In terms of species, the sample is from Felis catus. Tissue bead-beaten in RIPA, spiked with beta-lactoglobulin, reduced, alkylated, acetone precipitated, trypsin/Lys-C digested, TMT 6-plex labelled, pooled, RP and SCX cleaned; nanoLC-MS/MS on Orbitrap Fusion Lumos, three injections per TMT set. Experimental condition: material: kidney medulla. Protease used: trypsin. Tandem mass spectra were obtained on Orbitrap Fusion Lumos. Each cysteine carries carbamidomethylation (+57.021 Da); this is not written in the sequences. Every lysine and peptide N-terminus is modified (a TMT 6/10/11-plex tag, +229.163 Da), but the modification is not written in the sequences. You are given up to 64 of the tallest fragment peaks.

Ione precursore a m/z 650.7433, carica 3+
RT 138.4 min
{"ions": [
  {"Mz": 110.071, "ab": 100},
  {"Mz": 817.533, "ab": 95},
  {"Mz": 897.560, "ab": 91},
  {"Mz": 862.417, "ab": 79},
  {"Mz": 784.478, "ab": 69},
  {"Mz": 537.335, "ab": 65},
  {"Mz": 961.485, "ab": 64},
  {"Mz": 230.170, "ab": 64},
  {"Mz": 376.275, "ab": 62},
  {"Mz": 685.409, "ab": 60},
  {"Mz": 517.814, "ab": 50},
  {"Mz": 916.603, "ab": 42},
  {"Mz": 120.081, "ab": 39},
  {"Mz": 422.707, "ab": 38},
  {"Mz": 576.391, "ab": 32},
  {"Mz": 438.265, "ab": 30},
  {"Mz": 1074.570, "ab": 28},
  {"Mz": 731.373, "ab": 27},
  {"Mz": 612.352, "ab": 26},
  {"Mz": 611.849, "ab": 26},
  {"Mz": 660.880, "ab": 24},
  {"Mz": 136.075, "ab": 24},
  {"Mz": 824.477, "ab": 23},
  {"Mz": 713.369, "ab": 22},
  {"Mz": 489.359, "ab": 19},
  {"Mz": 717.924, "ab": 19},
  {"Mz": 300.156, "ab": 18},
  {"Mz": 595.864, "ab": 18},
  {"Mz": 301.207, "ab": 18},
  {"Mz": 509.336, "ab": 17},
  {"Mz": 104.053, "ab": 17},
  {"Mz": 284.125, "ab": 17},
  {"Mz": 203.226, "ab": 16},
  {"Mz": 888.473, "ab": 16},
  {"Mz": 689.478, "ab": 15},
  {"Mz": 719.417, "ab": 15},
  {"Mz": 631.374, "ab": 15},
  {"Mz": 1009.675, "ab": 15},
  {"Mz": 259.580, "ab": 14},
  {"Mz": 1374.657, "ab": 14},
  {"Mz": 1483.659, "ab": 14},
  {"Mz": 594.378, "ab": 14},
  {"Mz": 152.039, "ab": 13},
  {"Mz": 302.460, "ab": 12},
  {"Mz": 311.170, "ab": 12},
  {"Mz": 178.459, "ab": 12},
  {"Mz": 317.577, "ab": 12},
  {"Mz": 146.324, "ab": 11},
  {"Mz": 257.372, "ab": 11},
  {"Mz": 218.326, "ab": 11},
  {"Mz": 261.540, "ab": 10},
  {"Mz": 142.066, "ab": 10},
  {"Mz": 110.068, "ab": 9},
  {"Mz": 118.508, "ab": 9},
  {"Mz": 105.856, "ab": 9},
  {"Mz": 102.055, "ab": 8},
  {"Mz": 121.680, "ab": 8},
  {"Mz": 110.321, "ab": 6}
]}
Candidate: LDQVVIHVGALSLK, 99%
Calculated monoisotopic mass: 1949.2079 Da
Intensity explained: 45%
Bond coverage: 10 of 13
Taxon: Felis catus
Precursor neutral mass: 1949.208 Da
Order not shown by the fragments: L1-V4
Fragment ions:
immonium H: 110.071
whole tag: 230.170
y1: 376.275
y2: 489.359
b7 2+: 517.814
y3: 576.391
b9 2+: 595.864
b10 2+: 631.374
b4: 685.409
y4: 689.478
b5: 784.478
y6: 817.533
b6: 897.560
y7: 916.603